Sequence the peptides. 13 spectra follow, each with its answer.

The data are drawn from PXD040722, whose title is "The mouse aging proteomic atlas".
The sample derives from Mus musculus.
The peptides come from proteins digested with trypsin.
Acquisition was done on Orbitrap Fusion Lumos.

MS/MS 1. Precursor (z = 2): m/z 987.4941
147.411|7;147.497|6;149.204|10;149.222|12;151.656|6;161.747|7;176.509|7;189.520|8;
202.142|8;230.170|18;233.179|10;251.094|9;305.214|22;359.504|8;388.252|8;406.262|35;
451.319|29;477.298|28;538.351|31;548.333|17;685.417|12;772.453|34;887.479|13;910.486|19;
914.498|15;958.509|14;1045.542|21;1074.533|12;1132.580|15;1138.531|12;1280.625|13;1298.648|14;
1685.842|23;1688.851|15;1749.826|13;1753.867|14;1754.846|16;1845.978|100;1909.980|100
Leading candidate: (tmtpro)-TAAM(ox)M(ox)SSADSFSK(tmtpro) [0.99]
Annotation: 451.319 -> y1+ +K(tmtpro); 538.351 -> y2+ +S; 685.417 -> y3+ +F; 772.453 -> y4+ +S; 887.479 -> y5+ +D; 958.509 -> y6+ +A; 1045.542 -> y7+ +S; 1132.580 -> y8+ +S; 406.262 -> b1+ +(tmtpro)-T; 477.298 -> b2+ +A; 548.333 -> b3+ +A; 1138.531 -> b9-CH4SO+; 305.214 -> whole tag

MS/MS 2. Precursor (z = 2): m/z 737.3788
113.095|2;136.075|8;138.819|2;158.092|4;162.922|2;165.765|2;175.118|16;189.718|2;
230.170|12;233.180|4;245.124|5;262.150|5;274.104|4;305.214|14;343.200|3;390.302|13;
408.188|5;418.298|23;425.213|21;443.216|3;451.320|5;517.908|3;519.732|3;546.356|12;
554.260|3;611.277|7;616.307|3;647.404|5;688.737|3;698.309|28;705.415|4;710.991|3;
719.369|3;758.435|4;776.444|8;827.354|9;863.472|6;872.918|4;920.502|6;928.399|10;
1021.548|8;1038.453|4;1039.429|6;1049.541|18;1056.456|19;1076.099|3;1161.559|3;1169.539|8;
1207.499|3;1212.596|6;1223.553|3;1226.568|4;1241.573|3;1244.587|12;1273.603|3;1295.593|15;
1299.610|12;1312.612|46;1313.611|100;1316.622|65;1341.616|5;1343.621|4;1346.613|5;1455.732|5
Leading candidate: (tmtpro)-LQTESGEYSR [0.99]
Annotation: 175.118 -> y1+ +R; 262.150 -> y2+ +S; 425.213 -> y3+ +Y; 554.260 -> y4+ +E; 611.277 -> y5+ +G; 698.309 -> y6+ +S; 827.354 -> y7+ +E; 928.399 -> y8+ +T; 1056.456 -> y9+ +Q; 418.298 -> b1+ +(tmtpro)-L; 546.356 -> b2+ +Q; 647.404 -> b3+ +T; 776.444 -> b4+ +E; 863.472 -> b5+ +S; 920.502 -> b6+ +G; 1049.541 -> b7+ +E; 1212.596 -> b8+ +Y; 158.092 -> y1-NH3+; 245.124 -> y2-NH3+; 408.188 -> y3-NH3+; 1038.453 -> y9-H2O+; 1039.429 -> y9-NH3+; 519.732 -> y9-H2O++; 758.435 -> b4-H2O+; 390.302 -> a1+; 1021.548 -> a7+; 274.104 -> internal ESG; 136.075 -> imm(Y); 305.214 -> whole tag

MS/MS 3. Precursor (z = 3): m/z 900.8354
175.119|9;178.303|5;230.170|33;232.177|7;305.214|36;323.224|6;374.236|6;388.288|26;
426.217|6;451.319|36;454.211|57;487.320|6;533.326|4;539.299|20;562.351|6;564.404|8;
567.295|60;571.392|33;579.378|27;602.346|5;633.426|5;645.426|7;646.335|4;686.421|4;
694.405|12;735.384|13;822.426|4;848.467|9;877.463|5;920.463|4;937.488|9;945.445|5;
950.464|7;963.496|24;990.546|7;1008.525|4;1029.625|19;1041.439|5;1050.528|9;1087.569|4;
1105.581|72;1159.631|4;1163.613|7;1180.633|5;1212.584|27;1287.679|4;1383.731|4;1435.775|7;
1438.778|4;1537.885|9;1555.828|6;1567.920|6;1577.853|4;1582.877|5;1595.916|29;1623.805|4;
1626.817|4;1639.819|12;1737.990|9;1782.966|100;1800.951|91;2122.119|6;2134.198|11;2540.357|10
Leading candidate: [+304.2071]-C[+45.9877]IPALDSLK[+304.2071]PANEDQK[+304.2071] [0.90]
Annotation: 451.319 -> y1+ +K[+304.2071]; 579.378 -> y2+ +Q; 694.405 -> y3+ +D; 937.488 -> y5+ +NE; 1008.525 -> y6+ +A; 1105.581 -> y7+ +P; 1537.885 -> y8+ +K[+304.2071]; 1737.990 -> y10+ +SL; 2134.198 -> y14+; 454.211 -> b1+ +[+304.2071]-C[+45.9877]; 567.295 -> b2+ +I; 735.384 -> b4+ +PA; 848.467 -> b5+ +L; 963.496 -> b6+ +D; 1050.528 -> b7+ +S; 1163.613 -> b8+ +L; 1595.916 -> b9+ +K[+304.2071]; 2122.119 -> b14+; 562.351 -> y2-NH3+; 920.463 -> y5-NH3+; 1087.569 -> y7-H2O+; 646.335 -> b3-H2O+; 426.217 -> a1+; 539.299 -> a2+; 1567.920 -> a9+; 633.426 -> internal SLK[+304.2071]; 305.214 -> whole tag

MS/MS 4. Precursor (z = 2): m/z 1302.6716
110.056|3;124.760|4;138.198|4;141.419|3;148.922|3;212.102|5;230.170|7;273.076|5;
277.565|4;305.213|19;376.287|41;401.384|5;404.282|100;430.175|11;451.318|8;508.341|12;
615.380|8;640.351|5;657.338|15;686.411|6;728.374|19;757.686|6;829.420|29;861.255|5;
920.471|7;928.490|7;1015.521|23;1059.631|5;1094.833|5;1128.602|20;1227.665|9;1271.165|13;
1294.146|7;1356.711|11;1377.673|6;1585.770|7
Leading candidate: [+304.2071]-VPNAM[+15.9949]SVNDEVLSVTAC[+45.9877]GK[+304.2071] [0.90]
Annotation: 451.318 -> y1+ +K[+304.2071]; 508.341 -> y2+ +G; 657.338 -> y3+ +C[+45.9877]; 728.374 -> y4+ +A; 829.420 -> y5+ +T; 928.490 -> y6+ +V; 1015.521 -> y7+ +S; 1128.602 -> y8+ +L; 1227.665 -> y9+ +V; 1356.711 -> y10+ +E; 1585.770 -> y12+ +ND; 404.282 -> b1+ +[+304.2071]-V; 615.380 -> b3+ +PN; 686.411 -> b4+ +A; 920.471 -> b6+ +M[+15.9949]S; 1377.673 -> b10+; 376.287 -> a1+; 1294.146 -> precursor-NH3++; 212.102 -> internal PN; 430.175 -> internal PNAM[+15.9949]; 305.213 -> whole tag

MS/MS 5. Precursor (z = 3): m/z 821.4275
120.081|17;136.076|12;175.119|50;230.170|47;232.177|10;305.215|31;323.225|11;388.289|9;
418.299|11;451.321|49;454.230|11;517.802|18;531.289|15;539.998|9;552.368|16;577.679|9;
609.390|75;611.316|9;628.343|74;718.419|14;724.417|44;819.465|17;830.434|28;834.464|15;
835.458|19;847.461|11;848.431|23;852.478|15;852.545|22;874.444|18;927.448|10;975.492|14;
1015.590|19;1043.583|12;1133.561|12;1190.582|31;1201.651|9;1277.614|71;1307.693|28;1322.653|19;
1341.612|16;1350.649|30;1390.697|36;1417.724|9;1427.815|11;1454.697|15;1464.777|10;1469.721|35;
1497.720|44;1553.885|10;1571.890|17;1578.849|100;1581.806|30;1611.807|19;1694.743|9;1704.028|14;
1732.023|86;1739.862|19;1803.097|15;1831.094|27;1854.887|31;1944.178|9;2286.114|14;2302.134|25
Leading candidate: [+304.2071]-QEREPVGTC[+45.9877]FLQDGTK[+304.2071] [0.90]
Annotation: 451.321 -> y1+ +K[+304.2071]; 552.368 -> y2+ +T; 609.390 -> y3+ +G; 724.417 -> y4+ +D; 852.478 -> y5+ +Q; 718.419 -> b3+ +[+304.2071]-QER; 847.461 -> b4+ +E; 1043.583 -> b6+ +PV; 1201.651 -> b8+ +GT; 1350.649 -> b9+ +C[+45.9877]; 1497.720 -> b10+ +F; 927.448 -> b13++ +LQD; 834.464 -> y5-H2O+; 835.458 -> y5-NH3+; 830.434 -> b4-NH3+; 819.465 -> a4+; 1015.590 -> a6+; 1322.653 -> a9+; 1469.721 -> a10+; 120.081 -> imm(F); 305.215 -> whole tag

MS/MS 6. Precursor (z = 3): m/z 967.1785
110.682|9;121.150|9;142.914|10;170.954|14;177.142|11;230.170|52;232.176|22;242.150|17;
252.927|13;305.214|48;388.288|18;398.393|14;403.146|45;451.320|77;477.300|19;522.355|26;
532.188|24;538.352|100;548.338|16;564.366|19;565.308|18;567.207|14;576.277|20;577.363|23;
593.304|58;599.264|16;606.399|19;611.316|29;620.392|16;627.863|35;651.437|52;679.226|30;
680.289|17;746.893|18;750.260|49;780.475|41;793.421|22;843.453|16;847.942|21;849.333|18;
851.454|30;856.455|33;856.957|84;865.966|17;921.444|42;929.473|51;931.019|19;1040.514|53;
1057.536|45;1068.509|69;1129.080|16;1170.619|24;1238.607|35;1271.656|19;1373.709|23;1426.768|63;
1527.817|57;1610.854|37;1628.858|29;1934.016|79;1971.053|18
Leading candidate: [+304.2071]-SK[+304.2071]EATEGDTTTLQC[+45.9877]ELSK[+304.2071] [0.90]
Annotation: 451.320 -> y1+ +K[+304.2071]; 538.352 -> y2+ +S; 651.437 -> y3+ +L; 780.475 -> y4+ +E; 929.473 -> y5+ +C[+45.9877]; 1057.536 -> y6+ +Q; 1170.619 -> y7+ +L; 1271.656 -> y8+ +T; 477.300 -> b3++ +[+304.2071]-SK[+304.2071]E; 627.863 -> b6++ +ATE; 1426.768 -> b8+ +GD; 1527.817 -> b9+ +T; 1628.858 -> b10+ +T; 1971.053 -> b13+ +TLQ; 1040.514 -> y6-NH3+; 1610.854 -> b10-H2O+; 856.455 -> b11-H2O++; 242.150 -> internal LQ; 403.146 -> internal TEGD; 305.214 -> whole tag

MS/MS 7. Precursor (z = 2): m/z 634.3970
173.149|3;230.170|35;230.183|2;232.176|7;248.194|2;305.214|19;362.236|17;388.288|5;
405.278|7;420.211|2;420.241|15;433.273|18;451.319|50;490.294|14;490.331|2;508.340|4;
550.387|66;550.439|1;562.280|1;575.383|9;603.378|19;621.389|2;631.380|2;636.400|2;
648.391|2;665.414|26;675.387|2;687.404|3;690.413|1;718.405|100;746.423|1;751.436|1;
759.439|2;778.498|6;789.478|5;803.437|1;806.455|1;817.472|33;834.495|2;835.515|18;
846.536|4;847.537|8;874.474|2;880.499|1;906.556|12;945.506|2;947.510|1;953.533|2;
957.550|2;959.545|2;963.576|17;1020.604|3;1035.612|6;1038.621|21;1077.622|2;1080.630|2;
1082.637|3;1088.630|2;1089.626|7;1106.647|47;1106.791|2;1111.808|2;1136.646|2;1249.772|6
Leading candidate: (tmtpro)-GAGLDVK(tmtpro) [0.99]
Annotation: 451.319 -> y1+ +K(tmtpro); 550.387 -> y2+ +V; 665.414 -> y3+ +D; 778.498 -> y4+ +L; 835.515 -> y5+ +G; 906.556 -> y6+ +A; 362.236 -> b1+ +(tmtpro)-G; 433.273 -> b2+ +A; 490.294 -> b3+ +G; 603.378 -> b4+ +L; 718.405 -> b5+ +D; 817.472 -> b6+ +V; 648.391 -> y3-NH3+; 405.278 -> a2+; 575.383 -> a4+; 690.413 -> a5+; 789.478 -> a6+; 305.214 -> whole tag

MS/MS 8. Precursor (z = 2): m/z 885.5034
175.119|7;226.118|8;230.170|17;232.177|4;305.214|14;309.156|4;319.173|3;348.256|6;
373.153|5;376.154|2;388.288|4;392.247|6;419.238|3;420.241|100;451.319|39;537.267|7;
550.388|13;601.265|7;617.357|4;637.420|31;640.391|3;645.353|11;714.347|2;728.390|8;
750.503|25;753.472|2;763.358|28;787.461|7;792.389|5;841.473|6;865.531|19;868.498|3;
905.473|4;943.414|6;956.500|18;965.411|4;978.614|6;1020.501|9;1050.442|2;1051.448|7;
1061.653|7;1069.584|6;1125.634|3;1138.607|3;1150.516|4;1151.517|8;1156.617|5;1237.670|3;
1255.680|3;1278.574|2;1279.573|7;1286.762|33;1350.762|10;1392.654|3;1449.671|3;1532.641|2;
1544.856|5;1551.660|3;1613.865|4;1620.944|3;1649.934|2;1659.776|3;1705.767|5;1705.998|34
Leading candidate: (tmtpro)-DPQM(ox)IDISVK(tmtpro) [0.99]
Annotation: 451.319 -> y1+ +K(tmtpro); 550.388 -> y2+ +V; 637.420 -> y3+ +S; 750.503 -> y4+ +I; 865.531 -> y5+ +D; 978.614 -> y6+ +I; 1350.762 -> y9+ +PQM(ox); 420.241 -> b1+ +(tmtpro)-D; 645.353 -> b3+ +PQ; 792.389 -> b4+ +M(ox); 905.473 -> b5+ +I; 1020.501 -> b6+ +D; 1061.653 -> y7-CH4SO+; 1286.762 -> y9-CH4SO+; 728.390 -> b4-CH4SO+; 841.473 -> b5-CH4SO+; 956.500 -> b6-CH4SO+; 1069.584 -> b7-CH4SO+; 1156.617 -> b8-CH4SO+; 1255.680 -> b9-CH4SO+; 392.247 -> a1+; 617.357 -> a3+; 226.118 -> internal PQ; 373.153 -> internal PQM(ox); 376.154 -> internal M(ox)ID; 601.265 -> internal PQM(ox)ID; 714.347 -> internal PQM(ox)IDI; 305.214 -> whole tag

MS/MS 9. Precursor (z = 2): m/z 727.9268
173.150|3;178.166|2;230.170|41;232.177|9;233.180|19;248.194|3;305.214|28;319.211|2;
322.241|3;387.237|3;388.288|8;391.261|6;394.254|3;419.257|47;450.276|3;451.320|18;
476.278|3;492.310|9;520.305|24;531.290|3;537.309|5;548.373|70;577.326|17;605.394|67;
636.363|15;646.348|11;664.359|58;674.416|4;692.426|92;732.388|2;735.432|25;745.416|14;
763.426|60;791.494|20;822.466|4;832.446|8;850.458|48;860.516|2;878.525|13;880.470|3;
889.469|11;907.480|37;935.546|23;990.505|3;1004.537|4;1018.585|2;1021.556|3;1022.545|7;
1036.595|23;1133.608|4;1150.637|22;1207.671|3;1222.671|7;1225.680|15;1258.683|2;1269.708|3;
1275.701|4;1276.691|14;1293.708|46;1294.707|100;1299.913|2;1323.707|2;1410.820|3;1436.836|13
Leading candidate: (tmtpro)-NTGSVSGPK(tmtpro) [0.99]
Annotation: 451.320 -> y1+ +K(tmtpro); 548.373 -> y2+ +P; 605.394 -> y3+ +G; 692.426 -> y4+ +S; 791.494 -> y5+ +V; 878.525 -> y6+ +S; 935.546 -> y7+ +G; 1036.595 -> y8+ +T; 419.257 -> b1+ +(tmtpro)-N; 520.305 -> b2+ +T; 577.326 -> b3+ +G; 664.359 -> b4+ +S; 763.426 -> b5+ +V; 850.458 -> b6+ +S; 907.480 -> b7+ +G; 1004.537 -> b8+ +P; 674.416 -> y4-H2O+; 860.516 -> y6-H2O+; 1018.585 -> y8-H2O+; 646.348 -> b4-H2O+; 745.416 -> b5-H2O+; 832.446 -> b6-H2O+; 889.469 -> b7-H2O+; 391.261 -> a1+; 492.310 -> a2+; 636.363 -> a4+; 735.432 -> a5+; 822.466 -> a6+; 305.214 -> whole tag

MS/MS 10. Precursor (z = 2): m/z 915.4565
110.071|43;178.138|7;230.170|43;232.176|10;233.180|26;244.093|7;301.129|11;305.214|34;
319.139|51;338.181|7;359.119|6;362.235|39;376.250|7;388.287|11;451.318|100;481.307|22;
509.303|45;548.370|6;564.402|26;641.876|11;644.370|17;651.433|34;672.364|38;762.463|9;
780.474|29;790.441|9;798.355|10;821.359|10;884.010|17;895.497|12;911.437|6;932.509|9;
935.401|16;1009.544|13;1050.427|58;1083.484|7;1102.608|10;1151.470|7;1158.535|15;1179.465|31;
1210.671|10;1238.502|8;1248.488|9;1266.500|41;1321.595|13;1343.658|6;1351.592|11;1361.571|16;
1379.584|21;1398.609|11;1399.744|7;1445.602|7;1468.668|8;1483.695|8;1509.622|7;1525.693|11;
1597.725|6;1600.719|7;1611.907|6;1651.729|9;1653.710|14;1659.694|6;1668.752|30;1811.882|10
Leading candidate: [+304.2071]-GFYC[+45.9877]NDESIK[+304.2071] [0.90]
Annotation: 451.318 -> y1+ +K[+304.2071]; 564.402 -> y2+ +I; 651.433 -> y3+ +S; 780.474 -> y4+ +E; 895.497 -> y5+ +D; 1009.544 -> y6+ +N; 1158.535 -> y7+ +C[+45.9877]; 1321.595 -> y8+ +Y; 1468.668 -> y9+ +F; 362.235 -> b1+ +[+304.2071]-G; 509.303 -> b2+ +F; 672.364 -> b3+ +Y; 821.359 -> b4+ +C[+45.9877]; 935.401 -> b5+ +N; 1050.427 -> b6+ +D; 1179.465 -> b7+ +E; 1266.500 -> b8+ +S; 1379.584 -> b9+ +I; 762.463 -> y4-H2O+; 1248.488 -> b8-H2O+; 1361.571 -> b9-H2O+; 481.307 -> a2+; 644.370 -> a3+; 1151.470 -> a7+; 1238.502 -> a8+; 1351.592 -> a9+; 359.119 -> internal NDE; 305.214 -> whole tag

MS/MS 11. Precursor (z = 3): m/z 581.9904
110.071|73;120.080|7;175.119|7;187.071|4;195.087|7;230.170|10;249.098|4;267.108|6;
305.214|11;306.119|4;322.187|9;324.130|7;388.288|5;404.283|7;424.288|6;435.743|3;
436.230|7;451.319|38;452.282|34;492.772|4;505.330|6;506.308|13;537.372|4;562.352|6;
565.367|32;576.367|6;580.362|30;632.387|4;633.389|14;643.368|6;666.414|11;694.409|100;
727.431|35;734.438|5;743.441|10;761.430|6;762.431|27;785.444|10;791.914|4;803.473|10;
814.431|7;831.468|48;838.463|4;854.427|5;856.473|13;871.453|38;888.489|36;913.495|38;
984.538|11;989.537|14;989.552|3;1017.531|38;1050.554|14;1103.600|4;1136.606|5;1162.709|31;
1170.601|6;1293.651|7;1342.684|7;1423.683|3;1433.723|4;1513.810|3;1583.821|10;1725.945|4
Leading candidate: (tmtpro)-FIEHGEFEK(tmtpro) [0.99]
Annotation: 451.319 -> y1+ +K(tmtpro); 580.362 -> y2+ +E; 727.431 -> y3+ +F; 856.473 -> y4+ +E; 913.495 -> y5+ +G; 1050.554 -> y6+ +H; 452.282 -> b1+ +(tmtpro)-F; 565.367 -> b2+ +I; 694.409 -> b3+ +E; 831.468 -> b4+ +H; 888.489 -> b5+ +G; 1017.531 -> b6+ +E; 1293.651 -> b8+ +FE; 562.352 -> y2-H2O+; 838.463 -> y4-H2O+; 435.743 -> b5-H2O++; 424.288 -> a1+; 537.372 -> a2+; 666.414 -> a3+; 803.473 -> a4+; 989.537 -> a6+; 187.071 -> internal GE; 195.087 -> internal HG; 249.098 -> internal EH-H2O; 267.108 -> internal EH; 306.119 -> internal EHG-H2O; 324.130 -> internal EHG; 110.071 -> imm(H); 120.080 -> imm(F); 305.214 -> whole tag

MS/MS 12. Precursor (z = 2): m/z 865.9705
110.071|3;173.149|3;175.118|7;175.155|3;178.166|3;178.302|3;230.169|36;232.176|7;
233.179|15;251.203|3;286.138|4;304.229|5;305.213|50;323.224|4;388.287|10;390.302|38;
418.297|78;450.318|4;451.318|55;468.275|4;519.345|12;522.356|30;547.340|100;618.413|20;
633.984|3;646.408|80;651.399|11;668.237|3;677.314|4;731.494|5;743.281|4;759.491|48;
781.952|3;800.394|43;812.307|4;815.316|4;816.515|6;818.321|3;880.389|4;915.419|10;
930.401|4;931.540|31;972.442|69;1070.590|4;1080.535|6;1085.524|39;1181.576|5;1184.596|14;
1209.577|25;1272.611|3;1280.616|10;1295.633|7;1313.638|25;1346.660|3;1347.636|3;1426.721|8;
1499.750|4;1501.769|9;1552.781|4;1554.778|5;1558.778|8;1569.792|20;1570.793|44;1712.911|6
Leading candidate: [+304.2071]-IEVIGDC[+45.9877]EAK[+304.2071] [0.90]
Annotation: 451.318 -> y1+ +K[+304.2071]; 522.356 -> y2+ +A; 651.399 -> y3+ +E; 800.394 -> y4+ +C[+45.9877]; 915.419 -> y5+ +D; 972.442 -> y6+ +G; 1085.524 -> y7+ +I; 1184.596 -> y8+ +V; 1313.638 -> y9+ +E; 418.297 -> b1+ +[+304.2071]-I; 547.340 -> b2+ +E; 646.408 -> b3+ +V; 759.491 -> b4+ +I; 816.515 -> b5+ +G; 931.540 -> b6+ +D; 1080.535 -> b7+ +C[+45.9877]; 1209.577 -> b8+ +E; 1280.616 -> b9+ +A; 1295.633 -> y9-H2O+; 390.302 -> a1+; 519.345 -> a2+; 618.413 -> a3+; 731.494 -> a4+; 1181.576 -> a8+; 286.138 -> internal IGD; 305.213 -> whole tag

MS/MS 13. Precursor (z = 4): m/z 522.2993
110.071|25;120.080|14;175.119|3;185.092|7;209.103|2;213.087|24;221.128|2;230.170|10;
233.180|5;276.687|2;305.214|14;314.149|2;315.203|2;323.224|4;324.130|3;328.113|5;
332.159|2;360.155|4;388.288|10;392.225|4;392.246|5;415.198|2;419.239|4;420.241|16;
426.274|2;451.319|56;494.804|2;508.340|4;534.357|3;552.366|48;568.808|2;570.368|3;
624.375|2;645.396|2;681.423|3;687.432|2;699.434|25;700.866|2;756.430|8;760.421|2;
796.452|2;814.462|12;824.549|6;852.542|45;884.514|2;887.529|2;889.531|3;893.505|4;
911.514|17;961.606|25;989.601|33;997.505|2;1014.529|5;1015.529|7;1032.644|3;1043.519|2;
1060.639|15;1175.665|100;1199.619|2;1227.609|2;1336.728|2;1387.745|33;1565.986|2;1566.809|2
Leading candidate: (tmtpro)-DK(tmtpro)HADPDFTK(tmtpro) [0.99]
Annotation: 451.319 -> y1+ +K(tmtpro); 552.366 -> y2+ +T; 276.687 -> y2++; 699.434 -> y3+ +F; 814.462 -> y4+ +D; 911.514 -> y5+ +P; 420.241 -> b1+ +(tmtpro)-D; 852.542 -> b2+ +K(tmtpro); 989.601 -> b3+ +H; 1060.639 -> b4+ +A; 1175.665 -> b5+ +D; 1387.745 -> b7+ +PD; 534.357 -> y2-H2O+; 681.423 -> y3-H2O+; 796.452 -> y4-H2O+; 893.505 -> y5-H2O+; 392.246 -> a1+; 824.549 -> a2+; 961.606 -> a3+; 1032.644 -> a4+; 185.092 -> internal DP-CO; 209.103 -> internal HA; 213.087 -> internal DP; 324.130 -> internal HAD; 328.113 -> internal DPD; 360.155 -> internal PDF; 570.368 -> internal K(tmtpro)H; 756.430 -> internal K(tmtpro)HAD; 110.071 -> imm(H); 120.080 -> imm(F); 305.214 -> whole tag